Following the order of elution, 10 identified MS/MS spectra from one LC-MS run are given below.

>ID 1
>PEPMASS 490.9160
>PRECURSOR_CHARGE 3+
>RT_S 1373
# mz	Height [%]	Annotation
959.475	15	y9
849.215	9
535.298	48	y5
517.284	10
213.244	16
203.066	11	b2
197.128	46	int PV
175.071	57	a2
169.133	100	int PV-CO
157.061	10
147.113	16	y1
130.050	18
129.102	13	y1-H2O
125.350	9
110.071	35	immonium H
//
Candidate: DSPVLTEGHPGPHK (prob. 0.90)
Formula: C64H99N19O21
Error: -0.1 ppm

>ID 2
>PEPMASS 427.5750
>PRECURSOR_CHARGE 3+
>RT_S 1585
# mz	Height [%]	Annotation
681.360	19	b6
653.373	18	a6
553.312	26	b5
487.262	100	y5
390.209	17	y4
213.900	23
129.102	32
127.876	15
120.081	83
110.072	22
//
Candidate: LRPGEQLPASGR (prob. 0.90)
Formula: C54H93N19O17
Error: +2.7 ppm

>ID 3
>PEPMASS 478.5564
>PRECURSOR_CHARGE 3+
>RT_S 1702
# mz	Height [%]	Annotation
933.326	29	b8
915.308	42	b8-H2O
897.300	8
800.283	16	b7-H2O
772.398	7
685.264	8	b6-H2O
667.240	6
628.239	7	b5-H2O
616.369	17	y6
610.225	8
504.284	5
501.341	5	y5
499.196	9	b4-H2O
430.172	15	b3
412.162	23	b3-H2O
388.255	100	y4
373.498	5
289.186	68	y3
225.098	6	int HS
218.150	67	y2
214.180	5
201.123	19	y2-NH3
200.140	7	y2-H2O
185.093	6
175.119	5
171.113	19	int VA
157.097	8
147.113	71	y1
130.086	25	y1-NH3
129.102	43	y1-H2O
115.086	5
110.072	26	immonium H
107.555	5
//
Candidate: EYHSEGDDIVAAK (prob. 0.99)
Formula: C61H92N16O24
Error: +0.2 ppm

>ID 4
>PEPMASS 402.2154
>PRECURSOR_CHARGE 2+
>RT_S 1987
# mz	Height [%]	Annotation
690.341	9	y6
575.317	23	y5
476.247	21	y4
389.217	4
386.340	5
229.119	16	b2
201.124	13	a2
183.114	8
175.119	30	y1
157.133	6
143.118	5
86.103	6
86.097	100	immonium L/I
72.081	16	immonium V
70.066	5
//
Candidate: LDVETAR (prob. 0.95)
Formula: C33H58N10O13
Error: -2.8 ppm

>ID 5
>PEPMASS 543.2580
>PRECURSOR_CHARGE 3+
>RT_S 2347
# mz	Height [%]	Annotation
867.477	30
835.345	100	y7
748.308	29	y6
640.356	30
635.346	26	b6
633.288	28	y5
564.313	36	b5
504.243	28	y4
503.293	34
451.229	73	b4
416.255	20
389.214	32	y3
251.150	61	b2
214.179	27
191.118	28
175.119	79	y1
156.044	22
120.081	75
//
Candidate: HIAEIASASDEDVDR (prob. 0.99)
Formula: C66H106N20O28
Error: +2.2 ppm

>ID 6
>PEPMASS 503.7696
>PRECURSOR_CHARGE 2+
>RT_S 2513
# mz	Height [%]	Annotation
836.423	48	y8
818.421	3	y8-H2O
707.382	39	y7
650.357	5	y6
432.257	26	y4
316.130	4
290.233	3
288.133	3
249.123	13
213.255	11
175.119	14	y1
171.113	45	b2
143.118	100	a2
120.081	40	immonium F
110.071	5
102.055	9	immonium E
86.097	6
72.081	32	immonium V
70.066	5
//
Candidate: AVEGFAGTVR (prob. 0.99)
Formula: C44H71N13O14
Error: +0.3 ppm

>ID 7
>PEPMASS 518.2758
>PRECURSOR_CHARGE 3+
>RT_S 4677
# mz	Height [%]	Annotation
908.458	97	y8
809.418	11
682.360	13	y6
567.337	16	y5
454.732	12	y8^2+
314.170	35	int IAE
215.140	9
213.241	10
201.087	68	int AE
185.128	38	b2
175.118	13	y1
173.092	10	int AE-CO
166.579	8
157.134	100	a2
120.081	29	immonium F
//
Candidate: AIAELFPEDAALHR (prob. 0.90)
Formula: C70H109N19O21
Error: +0.7 ppm

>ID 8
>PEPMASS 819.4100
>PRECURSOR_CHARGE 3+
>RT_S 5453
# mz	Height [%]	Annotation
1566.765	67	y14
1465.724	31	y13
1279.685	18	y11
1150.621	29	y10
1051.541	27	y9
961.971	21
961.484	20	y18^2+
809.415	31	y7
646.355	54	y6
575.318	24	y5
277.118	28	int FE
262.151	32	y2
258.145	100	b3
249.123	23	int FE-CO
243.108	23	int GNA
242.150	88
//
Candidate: SGIFEGNALTADEVNKYAALESR as its M+1 isotope (prob. 0.90)
Formula: C106H167N29O38

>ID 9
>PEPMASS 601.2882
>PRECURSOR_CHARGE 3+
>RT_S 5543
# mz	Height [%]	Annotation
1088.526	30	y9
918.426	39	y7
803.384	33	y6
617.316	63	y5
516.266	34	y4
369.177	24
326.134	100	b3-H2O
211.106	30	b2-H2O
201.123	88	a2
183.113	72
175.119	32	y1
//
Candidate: EVDAVAEGLDWTGFHR (prob. 0.90)
Formula: C80H116N22O26
Error: -0.2 ppm

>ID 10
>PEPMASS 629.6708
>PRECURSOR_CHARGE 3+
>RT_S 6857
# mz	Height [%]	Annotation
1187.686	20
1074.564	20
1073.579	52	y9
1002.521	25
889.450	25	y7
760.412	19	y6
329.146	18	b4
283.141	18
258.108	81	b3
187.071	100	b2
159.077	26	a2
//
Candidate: ADAAATTVIAIEHALTYR (prob. 0.90)
Formula: C83H135N23O27
Error: +0.4 ppm

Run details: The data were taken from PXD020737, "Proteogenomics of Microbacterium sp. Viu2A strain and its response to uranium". The sample material stems from Microbacterium sp. The sample: strain: Viu2A. The proteins underwent trypsin digestion. Spectra were acquired on Q Exactive HF.